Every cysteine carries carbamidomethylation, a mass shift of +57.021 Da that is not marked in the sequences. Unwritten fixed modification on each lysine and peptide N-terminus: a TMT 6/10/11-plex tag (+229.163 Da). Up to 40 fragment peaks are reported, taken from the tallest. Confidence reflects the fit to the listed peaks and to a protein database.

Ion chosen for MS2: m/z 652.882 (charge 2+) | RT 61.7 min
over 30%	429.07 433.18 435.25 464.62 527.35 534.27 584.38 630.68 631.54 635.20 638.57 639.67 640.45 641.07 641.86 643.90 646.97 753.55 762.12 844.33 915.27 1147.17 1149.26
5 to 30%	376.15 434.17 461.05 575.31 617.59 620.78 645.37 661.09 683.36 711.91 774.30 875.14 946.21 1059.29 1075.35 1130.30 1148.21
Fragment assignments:
- 433.18: a2
- 461.05: b2
- 643.90: parent-H2O^2
- 661.09: b4
- 774.30: b5
- 844.33: y8
- 915.27: y9
Putative peptide: CASLITALAR 0.99
Modifications: only the fixed ones; Elemental formula: C53[13C]4H102N15[15N]O16S; Theoretical neutral mass: 1303.7485 Da; Cleavages seen: 4 of 9; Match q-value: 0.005; Source protein: 5'-AMP-activated protein kinase catalytic subunit alpha-2 (Prkaa2, Q8BRK8); Protein positions: 543-552; Species: Mus musculus; Precursor neutral mass: 1303.749 Da; Residues whose order the peaks leave open: S3-L4, T6-R10

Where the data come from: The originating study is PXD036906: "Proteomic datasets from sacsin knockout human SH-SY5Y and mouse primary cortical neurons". Sample from Mus musculus. Proteolytic enzyme: trypsin. Fragmentation used: CID. Fragment m/z values are accurate only to about 0.5.